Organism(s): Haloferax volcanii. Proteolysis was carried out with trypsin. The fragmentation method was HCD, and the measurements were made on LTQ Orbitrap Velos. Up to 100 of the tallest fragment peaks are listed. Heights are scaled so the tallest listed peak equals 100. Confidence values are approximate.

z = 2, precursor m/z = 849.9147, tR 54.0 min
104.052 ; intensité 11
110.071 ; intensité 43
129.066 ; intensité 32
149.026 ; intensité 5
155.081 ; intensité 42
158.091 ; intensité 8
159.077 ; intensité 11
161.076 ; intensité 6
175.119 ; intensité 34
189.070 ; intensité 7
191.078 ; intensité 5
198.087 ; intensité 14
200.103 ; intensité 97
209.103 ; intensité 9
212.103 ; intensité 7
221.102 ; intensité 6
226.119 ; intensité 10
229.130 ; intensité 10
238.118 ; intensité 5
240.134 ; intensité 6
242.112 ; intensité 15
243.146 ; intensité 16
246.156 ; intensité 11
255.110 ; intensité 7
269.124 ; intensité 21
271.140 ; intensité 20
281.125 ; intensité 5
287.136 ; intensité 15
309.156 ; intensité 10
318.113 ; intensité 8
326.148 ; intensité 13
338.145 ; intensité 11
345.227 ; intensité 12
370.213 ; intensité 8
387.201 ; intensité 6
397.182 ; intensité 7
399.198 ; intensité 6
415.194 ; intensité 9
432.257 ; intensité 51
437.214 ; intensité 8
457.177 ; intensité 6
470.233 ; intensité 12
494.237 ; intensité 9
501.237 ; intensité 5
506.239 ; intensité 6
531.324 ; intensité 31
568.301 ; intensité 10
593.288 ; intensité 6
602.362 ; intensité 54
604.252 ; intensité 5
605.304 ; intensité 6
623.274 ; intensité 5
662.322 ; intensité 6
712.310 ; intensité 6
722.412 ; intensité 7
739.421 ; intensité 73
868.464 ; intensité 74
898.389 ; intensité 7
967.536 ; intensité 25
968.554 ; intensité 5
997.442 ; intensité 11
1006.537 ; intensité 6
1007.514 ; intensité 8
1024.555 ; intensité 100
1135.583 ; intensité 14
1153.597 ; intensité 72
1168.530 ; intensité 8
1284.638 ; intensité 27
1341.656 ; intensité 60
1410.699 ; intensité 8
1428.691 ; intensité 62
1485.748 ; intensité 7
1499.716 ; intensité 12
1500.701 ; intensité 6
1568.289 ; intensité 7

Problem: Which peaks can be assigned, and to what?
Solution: 104.05 = Imm-M, 110.07 = Imm-H, 129.07 = b(2), 158.09 = y(1)-NH3, 159.08 = AS internal, 161.08 = GM-CO internal, 175.12 = y(1), 189.07 = GM internal, 200.10 = b(3), 209.10 = HA internal, 229.13 = y(2)-NH3, 243.15 = a(4), 246.16 = y(2), 271.14 = b(4), 287.14 = GAAS internal, 318.11 = GME internal, 338.15 = EHA internal, 345.23 = y(3), 387.20 = a(6), 397.18 = b(6)-H2O, 415.19 = b(6), 432.26 = y(4), 437.21 = VEHA internal, 531.32 = y(5), 568.30 = y(11)-H2O++, 602.36 = y(6), 662.32 = y(13)-H2O++, 739.42 = y(7), 868.46 = y(8), 967.54 = y(9), 1006.54 = y(10)-H2O, 1024.56 = y(10), 1135.58 = y(11)-H2O, 1153.60 = y(11), 1284.64 = y(12), 1341.66 = y(13), 1428.69 = y(14), 1499.72 = y(15)

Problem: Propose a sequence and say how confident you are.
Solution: AGAASGMEGVEHAVSVAR, 99%